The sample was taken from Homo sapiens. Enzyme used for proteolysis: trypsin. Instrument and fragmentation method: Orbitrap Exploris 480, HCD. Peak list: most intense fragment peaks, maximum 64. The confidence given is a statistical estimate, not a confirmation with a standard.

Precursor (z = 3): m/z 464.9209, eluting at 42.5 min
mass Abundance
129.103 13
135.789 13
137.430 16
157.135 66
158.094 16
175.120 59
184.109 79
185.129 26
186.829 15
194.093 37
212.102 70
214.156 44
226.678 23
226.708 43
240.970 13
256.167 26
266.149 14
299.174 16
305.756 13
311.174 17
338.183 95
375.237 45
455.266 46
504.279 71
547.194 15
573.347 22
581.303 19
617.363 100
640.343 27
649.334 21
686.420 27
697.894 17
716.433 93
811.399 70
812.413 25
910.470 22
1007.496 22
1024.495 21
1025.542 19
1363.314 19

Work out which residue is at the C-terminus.
R = arginine.

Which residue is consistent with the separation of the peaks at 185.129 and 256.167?
Delta = 71.038; match: alanine (A) (residue mass 71.037).

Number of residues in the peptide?
It contains 12 residues.

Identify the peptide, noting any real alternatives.
1. LAALNVTEKDYR, probability 99%

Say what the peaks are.
157.135 a2 | 158.094 y1-NH3 | 175.120 y1 | 185.129 b2 | 256.167 b3 | 299.174 internal ALN | 338.183 y2 | 581.303 y4 | 640.343 y11++ | 811.399 y6 | 910.470 y7 | 1007.496 y8-NH3

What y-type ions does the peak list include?
y1, y2, y4, y6, y7 and y11.

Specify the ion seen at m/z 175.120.
The peak at m/z 175.120 is the ion y1, which here means the last residue (R), charge 1+.